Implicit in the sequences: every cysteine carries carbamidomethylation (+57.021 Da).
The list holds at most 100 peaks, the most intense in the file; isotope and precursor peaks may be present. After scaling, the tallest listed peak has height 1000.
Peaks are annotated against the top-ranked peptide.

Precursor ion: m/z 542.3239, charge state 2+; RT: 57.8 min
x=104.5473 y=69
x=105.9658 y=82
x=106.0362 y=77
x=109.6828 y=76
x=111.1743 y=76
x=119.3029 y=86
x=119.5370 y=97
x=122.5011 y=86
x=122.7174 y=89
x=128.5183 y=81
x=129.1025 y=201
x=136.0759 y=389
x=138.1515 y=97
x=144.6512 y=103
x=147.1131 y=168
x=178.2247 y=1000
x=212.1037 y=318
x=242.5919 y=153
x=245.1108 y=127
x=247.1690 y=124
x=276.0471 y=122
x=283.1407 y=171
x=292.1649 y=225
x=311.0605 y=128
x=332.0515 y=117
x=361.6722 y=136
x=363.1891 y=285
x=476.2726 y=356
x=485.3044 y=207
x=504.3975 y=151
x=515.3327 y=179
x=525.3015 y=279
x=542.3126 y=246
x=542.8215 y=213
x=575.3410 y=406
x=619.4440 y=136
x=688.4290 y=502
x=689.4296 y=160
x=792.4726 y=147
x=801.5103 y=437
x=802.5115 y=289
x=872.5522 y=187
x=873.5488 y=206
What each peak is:
- 129.1025: y1-H2O
- 147.1131: y1
- 212.1037: b2
- 283.1407: b3
- 363.1891: y3
- 476.2726: y4
- 485.3044: y9^2+
- 575.3410: y5
- 688.4290: y6
- 689.4296: y6 13C
- 801.5103: y7
- 802.5115: y7 13C
- 872.5522: y8
- 873.5488: y8 13C
Putative peptide: NPALLVLSEK
Confidence: 99%
Alternative assignments: n/a
Elemental formula: C49H86N12O15
Error: -0.3 ppm
Matched intensity: 44%
Cleavages seen: 8 of 9
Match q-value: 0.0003
Species: Plasmodium berghei
Order taken from the database: S8-E9

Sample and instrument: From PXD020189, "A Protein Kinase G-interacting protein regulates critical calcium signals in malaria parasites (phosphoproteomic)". The biological material was derived from Plasmodium berghei ANKA. Proteins separated by SDS-PAGE, 180-220 kDa band excised, in-gel trypsin digestion, TiO2 then Fe-NTA phosphopeptide enrichment; nanoLC C18 90 min gradient, Orbitrap Fusion Lumos DDA with HCD. Recorded for this sample: strain: ANKA. The protease used was trypsin. Instrument of acquisition: Orbitrap Fusion Lumos.